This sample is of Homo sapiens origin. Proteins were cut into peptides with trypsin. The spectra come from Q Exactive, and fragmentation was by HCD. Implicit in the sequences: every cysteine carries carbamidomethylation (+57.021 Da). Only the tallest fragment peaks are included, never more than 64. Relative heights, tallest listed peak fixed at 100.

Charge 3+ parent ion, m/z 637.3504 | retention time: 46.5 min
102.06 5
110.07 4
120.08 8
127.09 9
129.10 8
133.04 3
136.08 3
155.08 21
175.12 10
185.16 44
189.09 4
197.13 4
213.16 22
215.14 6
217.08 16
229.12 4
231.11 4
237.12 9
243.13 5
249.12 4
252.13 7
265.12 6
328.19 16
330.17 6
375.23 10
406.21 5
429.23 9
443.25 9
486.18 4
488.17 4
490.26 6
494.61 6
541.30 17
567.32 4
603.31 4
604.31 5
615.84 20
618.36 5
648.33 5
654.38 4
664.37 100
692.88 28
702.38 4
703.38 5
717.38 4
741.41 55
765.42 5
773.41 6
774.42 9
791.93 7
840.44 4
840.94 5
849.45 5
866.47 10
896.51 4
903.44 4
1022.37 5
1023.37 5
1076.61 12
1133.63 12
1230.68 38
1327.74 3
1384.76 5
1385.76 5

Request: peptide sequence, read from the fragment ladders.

Neutral mass 1909.029 Da (precursor m/z 637.3504, 3+).

The y-ion series, read from the C-terminus, with a start of 19.018 (water plus a proton):
y1 175.12: +156.10 = R
y3 375.23: +200.11 = possibly L/I + S, or T + V (order not shown)
y4 490.26: +115.03 = D
y5 618.36: +128.10 = K
y6 765.42: +147.06 = F
y7 866.47: +101.05 = T
y9 1076.61: +210.14 = possibly L/I + P (order not shown)
y10 1133.63: +57.02 = G
y11 1230.68: +97.05 = P
y12 1327.74: +97.06 = P
y13 1384.76: +57.02 = G
Interval from the last y ion to the full peptide (MH+): 525.28 = an unresolved gap

b series, read from the N-terminus, starting from a proton (1.007):
b2 213.16: +212.15 = possibly L/I + V (order not shown)
b3 328.19: +115.03 = D
b4 429.23: +101.04 = T

From b 429.23, y 1384.76 and the neutral mass: 97.05 = P

Putting the steps together: <gap 212.15>DTPGPPG<gap 210.14>TFKD<gap 200.11>R. This is not a full sequence.

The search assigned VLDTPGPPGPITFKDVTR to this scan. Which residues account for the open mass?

212.15 = VL (calculated 212.152)
210.14 = PI (calculated 210.137)
200.11 = VT (calculated 200.116)
Peptide mass: 1909.031 Da (calculated).

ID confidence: 99%
Fragment matches: imm(F) at 120.08, internal PG-CO at 127.09, internal PG at 155.08, y1 at 175.12, a2 at 185.16, internal DT-CO at 189.09, internal IT-H2O at 197.13, b2 at 213.16, internal IT at 215.14, internal DT at 217.08, internal LD at 229.12, internal TF-H2O at 231.11, y4-NH3^2 at 237.12, internal TF at 249.12, internal PGP at 252.13, b3 at 328.19, internal LDT at 330.17, y3 at 375.23, internal PGPPG at 406.21, b4 at 429.23, y4 at 490.26, y10^2 at 567.32, y11^2 at 615.84, y5 at 618.36, y12^2 at 664.37, y13^2 at 692.88, b14-NH3^2 at 702.38, y14^2 at 741.41, y6 at 765.42, y15^2 at 791.93, y16-H2O^2 at 840.44, y16-H2O^2 M+1 at 840.94, y16^2 at 849.45, y7 at 866.47, y9 at 1076.61, y10 at 1133.63, y11 at 1230.68, y12 at 1327.74, y13 at 1384.76, y13 M+1 at 1385.76